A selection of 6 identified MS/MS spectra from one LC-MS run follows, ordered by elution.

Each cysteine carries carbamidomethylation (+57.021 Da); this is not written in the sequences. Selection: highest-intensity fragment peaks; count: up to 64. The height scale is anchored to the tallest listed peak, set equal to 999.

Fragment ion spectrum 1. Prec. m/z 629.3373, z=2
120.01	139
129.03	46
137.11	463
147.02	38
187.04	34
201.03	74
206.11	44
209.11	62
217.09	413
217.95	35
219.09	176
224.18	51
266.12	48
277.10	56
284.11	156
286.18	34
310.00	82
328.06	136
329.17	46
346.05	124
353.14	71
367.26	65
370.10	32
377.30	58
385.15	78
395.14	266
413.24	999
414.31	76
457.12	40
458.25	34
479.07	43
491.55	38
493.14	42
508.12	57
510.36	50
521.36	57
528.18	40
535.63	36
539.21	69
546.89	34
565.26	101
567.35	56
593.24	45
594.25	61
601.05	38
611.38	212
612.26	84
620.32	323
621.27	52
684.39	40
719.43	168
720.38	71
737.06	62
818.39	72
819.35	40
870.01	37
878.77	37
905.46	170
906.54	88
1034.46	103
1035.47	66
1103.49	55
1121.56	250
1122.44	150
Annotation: b_2-H2O = 206.11 | b_2 = 224.18 | y_3 = 329.17 | b_3 = 353.14 | y_4 = 457.12 | b_5-H2O = 521.36 | b_5 = 539.21 | y_6 = 719.43 | y_6 isotope = 720.38 | y_7 = 818.39 | y_7 isotope = 819.35 | y_8 = 905.46 | y_8 isotope = 906.54 | y_9 = 1034.46 | y_9 isotope = 1035.47 | y_10-H2O = 1103.49 | y_10 = 1121.56 | y_10 isotope = 1122.44
Suggested sequence: K(+8.01)SESVVYQGSR(+10.01)
Estimated confidence: 0.90
PTMs: a heavy SILAC label on K1 and a heavy SILAC label on R11
Intensity explained: 24%
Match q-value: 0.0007
Protein's organism: Saccharomyces cerevisiae
Observed mass: 1256.660 Da
Order not shown by the fragments: V6-Y7, G9-R11

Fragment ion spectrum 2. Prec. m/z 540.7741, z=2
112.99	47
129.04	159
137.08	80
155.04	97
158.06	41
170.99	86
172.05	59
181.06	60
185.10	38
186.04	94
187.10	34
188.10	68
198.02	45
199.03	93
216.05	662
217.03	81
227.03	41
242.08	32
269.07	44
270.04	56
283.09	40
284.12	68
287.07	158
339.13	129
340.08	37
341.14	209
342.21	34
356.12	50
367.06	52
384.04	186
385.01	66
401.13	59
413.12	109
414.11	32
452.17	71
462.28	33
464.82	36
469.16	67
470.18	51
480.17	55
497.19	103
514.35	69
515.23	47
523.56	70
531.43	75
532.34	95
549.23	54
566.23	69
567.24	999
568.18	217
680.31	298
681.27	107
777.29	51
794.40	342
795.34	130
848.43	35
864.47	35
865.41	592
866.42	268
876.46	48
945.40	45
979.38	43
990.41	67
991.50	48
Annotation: y_1-H2O = 137.08 | y_1 = 155.04 | a_2 = 188.10 | b_2-H2O = 198.02 | b_2-NH3 = 199.03 | b_2 = 216.05 | b_3-H2O = 269.07 | b_3-NH3 = 270.04 | y_2 = 284.12 | b_3 = 287.07 | y_3 = 341.14 | b_4-NH3 = 384.04 | b_4-NH3 isotope = 385.01 | b_4 = 401.13 | y_4-H2O = 452.17 | y_4 = 470.18 | b_5-NH3 = 497.19 | b_5 = 514.35 | y_5-H2O = 549.23 | y_5 = 567.24 | y_5 isotope = 568.18 | y_6 = 680.31 | y_6 isotope = 681.27 | y_7-NH3 = 777.29 | y_7 = 794.40 | y_7 isotope = 795.34 | y_8-NH3 = 848.43 | y_8 = 865.41 | y_8 isotope = 866.42 | y_9 = 979.38
Suggested sequence: TNANLPEGEK(+8.01)
Estimated confidence: 0.99
PTMs: a heavy SILAC label on K10
Intensity explained: 72%
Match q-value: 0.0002
Protein's organism: Saccharomyces cerevisiae
Observed mass: 1079.534 Da
Order not shown by the fragments: none

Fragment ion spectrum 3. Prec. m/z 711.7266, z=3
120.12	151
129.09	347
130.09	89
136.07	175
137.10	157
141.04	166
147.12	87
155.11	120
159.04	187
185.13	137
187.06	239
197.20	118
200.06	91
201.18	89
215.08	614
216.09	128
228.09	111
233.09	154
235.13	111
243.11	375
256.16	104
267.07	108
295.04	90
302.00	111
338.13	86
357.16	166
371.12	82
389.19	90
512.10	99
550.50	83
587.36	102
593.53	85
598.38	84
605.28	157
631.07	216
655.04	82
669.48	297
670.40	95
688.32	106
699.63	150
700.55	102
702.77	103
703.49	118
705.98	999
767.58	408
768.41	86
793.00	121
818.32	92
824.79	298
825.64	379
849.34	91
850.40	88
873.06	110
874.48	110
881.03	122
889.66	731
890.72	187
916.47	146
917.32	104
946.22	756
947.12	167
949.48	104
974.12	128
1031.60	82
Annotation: immonium F = 120.12 | y_2²⁺ = 129.09 | y_1 = 155.11 | a_2 = 215.08 | b_2 = 243.11 | y_2 = 256.16 | b_3-H2O = 338.13 | y_3 = 357.16 | p-H2O³⁺ = 705.98 | y_13²⁺ = 767.58 | y_15²⁺ = 889.66 | y_16²⁺ = 946.22
Suggested sequence: ELLEDGSIK(+8.01)R(+10.01)EDLFITTK(+8.01)
Estimated confidence: 0.99
PTMs: a heavy SILAC label on K9, a heavy SILAC label on R10 and a heavy SILAC label on K18
Intensity explained: 42%
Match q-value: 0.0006
Protein's organism: Saccharomyces cerevisiae
Observed mass: 2132.158 Da
Order not shown by the fragments: E1-L2, E4-D5, G6-I15

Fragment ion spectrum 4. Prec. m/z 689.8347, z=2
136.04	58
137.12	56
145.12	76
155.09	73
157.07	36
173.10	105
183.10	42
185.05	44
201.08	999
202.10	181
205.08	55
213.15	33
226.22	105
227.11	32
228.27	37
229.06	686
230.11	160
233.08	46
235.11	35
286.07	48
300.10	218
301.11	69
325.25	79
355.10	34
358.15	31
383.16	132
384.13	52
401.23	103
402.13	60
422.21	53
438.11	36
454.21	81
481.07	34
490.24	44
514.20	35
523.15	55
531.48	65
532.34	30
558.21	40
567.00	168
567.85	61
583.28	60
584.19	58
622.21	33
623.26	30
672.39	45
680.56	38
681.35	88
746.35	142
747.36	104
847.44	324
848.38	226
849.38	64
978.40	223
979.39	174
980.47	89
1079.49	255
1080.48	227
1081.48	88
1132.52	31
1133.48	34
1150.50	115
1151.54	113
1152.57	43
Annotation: immonium Y = 136.04 | y_1 = 155.09 | a_2 = 201.08 | y_2 = 226.22 | b_2 = 229.06 | b_3 = 300.10 | y_3 = 325.25 | b_4-H2O = 383.16 | b_4 = 401.23 | y_4 = 454.21 | b_5-H2O = 514.20 | y_5 = 583.28 | y_6 = 746.35 | y_7 = 847.44 | y_7 isotope = 848.38 | y_8 = 978.40 | y_8 isotope = 979.39 | y_9 = 1079.49 | y_10-H2O = 1132.52 | y_10-NH3 = 1133.48 | y_10 = 1150.50
Suggested sequence: DLATMTYEEVAK(+8.01)
Estimated confidence: 0.99
PTMs: a heavy SILAC label on K12
Intensity explained: 59%
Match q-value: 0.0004
Protein's organism: Saccharomyces cerevisiae
Observed mass: 1377.655 Da
Order not shown by the fragments: D1-L2

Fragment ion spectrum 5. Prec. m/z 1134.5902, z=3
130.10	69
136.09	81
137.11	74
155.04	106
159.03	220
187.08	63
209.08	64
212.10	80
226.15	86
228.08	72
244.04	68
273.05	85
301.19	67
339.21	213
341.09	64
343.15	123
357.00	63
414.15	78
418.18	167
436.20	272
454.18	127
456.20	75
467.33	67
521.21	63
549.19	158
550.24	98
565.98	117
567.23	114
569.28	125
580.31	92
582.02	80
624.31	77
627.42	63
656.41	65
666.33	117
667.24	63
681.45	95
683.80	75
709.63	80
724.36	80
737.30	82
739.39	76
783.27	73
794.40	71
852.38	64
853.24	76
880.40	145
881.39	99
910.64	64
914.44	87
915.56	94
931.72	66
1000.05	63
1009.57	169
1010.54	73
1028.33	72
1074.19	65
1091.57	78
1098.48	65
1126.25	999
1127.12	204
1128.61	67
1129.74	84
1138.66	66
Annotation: y_1 = 155.04 | immonium W = 159.03 | b_2 = 187.08 | y_3 = 339.21 | y_4 = 467.33 | y_10²⁺ = 569.28 | y_5 = 580.31 | b_13²⁺ = 624.31 | y_6 = 681.45 | a_7 = 724.36 | y_7 = 794.40 | b_9 = 880.40 | b_9 isotope = 881.39 | y_9 = 1009.57 | y_9 isotope = 1010.54 | b_11 = 1091.57
Suggested sequence: ADTVLHDGAPNVGLGWVQDAFTQSQLTLQALK(+8.01)
Estimated confidence: 0.90
PTMs: a heavy SILAC label on K32
Intensity explained: 26%
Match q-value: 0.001
Protein's organism: Saccharomyces cerevisiae
Observed mass: 3400.749 Da
Order not shown by the fragments: A1-D2, T3-A9, P10-N11, V12-G13, L14-T22, S24-Q25, A30-L31

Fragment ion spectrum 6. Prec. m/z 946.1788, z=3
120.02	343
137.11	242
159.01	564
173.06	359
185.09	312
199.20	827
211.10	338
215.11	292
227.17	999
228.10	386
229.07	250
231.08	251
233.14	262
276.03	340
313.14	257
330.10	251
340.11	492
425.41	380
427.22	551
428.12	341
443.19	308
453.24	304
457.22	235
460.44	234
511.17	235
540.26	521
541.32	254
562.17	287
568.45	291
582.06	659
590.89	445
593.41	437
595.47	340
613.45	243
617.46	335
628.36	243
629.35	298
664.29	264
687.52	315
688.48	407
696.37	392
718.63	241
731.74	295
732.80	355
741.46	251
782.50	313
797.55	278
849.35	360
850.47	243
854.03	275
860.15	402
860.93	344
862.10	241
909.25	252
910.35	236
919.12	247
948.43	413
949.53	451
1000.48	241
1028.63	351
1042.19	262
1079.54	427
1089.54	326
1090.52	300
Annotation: immonium F = 120.02 | y_1-H2O = 137.11 | y_3 = 340.11 | b_7²⁺ = 425.41 | y_4 = 427.22 | y_5 = 540.26 | b_10²⁺ = 590.89 | b_14-H2O²⁺ = 731.74 | y_7 = 782.50 | b_15²⁺ = 797.55 | b_7 = 849.35 | b_7 isotope = 850.47 | b_17²⁺ = 919.12 | b_8 = 948.43 | y_9 = 1000.48 | b_9 = 1079.54
Suggested sequence: R(+10.01)ILIIDDVMTAGTAINEAFEIISNAK(+8.01)
Estimated confidence: 0.90
PTMs: a heavy SILAC label on R1 and a heavy SILAC label on K26
Intensity explained: 26%
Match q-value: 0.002
Protein's organism: Saccharomyces cerevisiae
Observed mass: 2835.515 Da
Order not shown by the fragments: R1-D7, A11-I15, N16-E17, A18-F19, E20-I21, N24-K26

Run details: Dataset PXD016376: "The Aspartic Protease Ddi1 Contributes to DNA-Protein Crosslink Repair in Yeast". The sample originates from Saccharomyces cerevisiae. Chromatin pellets in 8 M urea, reduced/alkylated, Benzonase plus LysC then trypsin digestion, C18 desalting; 50 cm C18 nano-LC (nLC1000) on Orbitrap Fusion, HCD/EThcD fragmentation, ion-trap MS/MS, SILAC quantification. Sample conditions: material: chromatin fraction. Enzymatic digestion was performed using trypsin. These are HCD spectra acquired on Orbitrap Fusion. Expect fragment mass errors of up to 0.5 m/z.